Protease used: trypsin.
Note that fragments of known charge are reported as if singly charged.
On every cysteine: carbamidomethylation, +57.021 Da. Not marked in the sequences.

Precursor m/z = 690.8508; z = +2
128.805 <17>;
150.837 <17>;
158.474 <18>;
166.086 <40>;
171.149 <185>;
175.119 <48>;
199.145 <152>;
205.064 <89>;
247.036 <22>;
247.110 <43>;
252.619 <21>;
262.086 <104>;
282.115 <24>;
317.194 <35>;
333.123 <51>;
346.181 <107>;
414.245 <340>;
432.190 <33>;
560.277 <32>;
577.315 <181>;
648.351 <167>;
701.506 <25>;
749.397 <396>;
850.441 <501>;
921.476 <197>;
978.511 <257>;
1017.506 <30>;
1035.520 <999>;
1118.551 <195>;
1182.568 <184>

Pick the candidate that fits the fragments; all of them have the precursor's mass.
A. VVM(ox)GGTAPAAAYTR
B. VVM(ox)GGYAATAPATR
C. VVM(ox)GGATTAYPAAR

The answer is C, VVM(ox)GGATTAYPAAR.

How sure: secure
Peaks accounted for: [(175.119, "y1"), (317.194, "y3"), (414.245, "y4"), (577.315, "y5"), (648.351, "y6"), (749.397, "y7"), (850.441, "y8"), (921.476, "y9"), (978.511, "y10"), (1035.520, "y11"), (1182.568, "y12"), (199.145, "b2"), (346.181, "b3"), (560.277, "y5-17"), (1017.506, "y11-18"), (171.149, "a2"), (205.064, "internal-M(ox)G"), (247.110, "internal-VM(ox)"), (262.086, "internal-M(ox)GG"), (333.123, "internal-M(ox)GGA")]